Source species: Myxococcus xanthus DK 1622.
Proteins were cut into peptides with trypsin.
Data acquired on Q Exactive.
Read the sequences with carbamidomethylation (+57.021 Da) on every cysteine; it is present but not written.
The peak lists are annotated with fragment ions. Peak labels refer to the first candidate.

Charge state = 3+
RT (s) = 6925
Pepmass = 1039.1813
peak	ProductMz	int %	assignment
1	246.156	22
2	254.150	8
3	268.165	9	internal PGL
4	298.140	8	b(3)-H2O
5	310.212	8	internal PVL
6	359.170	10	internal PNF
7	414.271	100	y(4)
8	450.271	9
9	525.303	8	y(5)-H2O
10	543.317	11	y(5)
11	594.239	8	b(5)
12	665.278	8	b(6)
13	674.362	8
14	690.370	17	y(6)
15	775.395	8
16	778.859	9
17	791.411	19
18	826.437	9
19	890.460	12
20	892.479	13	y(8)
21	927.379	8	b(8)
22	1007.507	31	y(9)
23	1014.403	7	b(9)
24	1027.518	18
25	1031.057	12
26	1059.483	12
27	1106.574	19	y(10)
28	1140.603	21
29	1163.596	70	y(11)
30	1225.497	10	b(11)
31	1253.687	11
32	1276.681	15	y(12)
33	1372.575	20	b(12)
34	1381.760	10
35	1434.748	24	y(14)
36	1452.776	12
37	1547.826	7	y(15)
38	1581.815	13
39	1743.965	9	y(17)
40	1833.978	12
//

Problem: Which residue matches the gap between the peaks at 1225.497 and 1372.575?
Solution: Gap 147.078: phenylalanine (F), residue mass 147.068.

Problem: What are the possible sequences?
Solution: VSEYDAFDSPNFPVLGTLGVDTTFEPGLK, 0.99
Probable co-eluting peptide: SPVTLEAQIIHSLESLDAR (2+), giving y(2) 246.156, b(8) 826.437, y(8) 890.460, y(9) 1027.518, y(10) 1140.603, y(11) 1253.687, y(13) 1452.776, y(14) 1581.815